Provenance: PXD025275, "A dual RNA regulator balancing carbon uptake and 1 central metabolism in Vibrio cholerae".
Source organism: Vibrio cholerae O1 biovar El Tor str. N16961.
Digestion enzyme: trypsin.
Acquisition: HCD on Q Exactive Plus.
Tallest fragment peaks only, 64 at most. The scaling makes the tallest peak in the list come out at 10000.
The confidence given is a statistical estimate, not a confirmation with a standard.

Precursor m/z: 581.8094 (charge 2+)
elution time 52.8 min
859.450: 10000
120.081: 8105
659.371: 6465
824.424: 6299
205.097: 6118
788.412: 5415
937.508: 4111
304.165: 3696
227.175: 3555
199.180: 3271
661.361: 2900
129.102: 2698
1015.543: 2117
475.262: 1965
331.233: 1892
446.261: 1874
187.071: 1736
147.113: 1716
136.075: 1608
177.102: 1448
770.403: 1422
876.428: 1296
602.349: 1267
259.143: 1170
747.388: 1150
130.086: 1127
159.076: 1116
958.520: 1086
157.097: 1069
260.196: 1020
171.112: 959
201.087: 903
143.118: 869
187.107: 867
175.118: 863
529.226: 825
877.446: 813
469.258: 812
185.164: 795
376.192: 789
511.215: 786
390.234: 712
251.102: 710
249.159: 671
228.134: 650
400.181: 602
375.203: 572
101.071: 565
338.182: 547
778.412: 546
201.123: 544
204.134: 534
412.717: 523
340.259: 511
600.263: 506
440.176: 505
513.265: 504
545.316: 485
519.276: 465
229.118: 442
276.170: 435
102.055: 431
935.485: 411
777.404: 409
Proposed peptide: FGVAEGGVDALK
Estimated confidence: very strong, 99%
Modified residues: none
Molecular formula: C52H83N13O17
Calculated mass: 1161.6030 Da
Precursor error: +1.1 ppm
Explained intensity: 60%
Bond coverage: 10 of 11
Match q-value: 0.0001
Neutral mass: 1161.604 Da
Ion assignments:
102.06 → imm(E)
120.08 → imm(F)
129.10 → y1-H2O
130.09 → y1-NH3
143.12 → int VA-CO
147.11 → y1
157.10 → int GV
159.08 → int EG-CO
171.11 → int VA
177.10 → a2
187.07 → int EG
201.09 → int AE
205.10 → b2
228.13 → int GVA
260.20 → y2
276.17 → a3
304.17 → b3
331.23 → y3
375.20 → b4
446.26 → y4
602.35 → y6
659.37 → y7
770.40 → y8-H2O
788.41 → y8
859.45 → y9
958.52 → y10
1015.54 → y11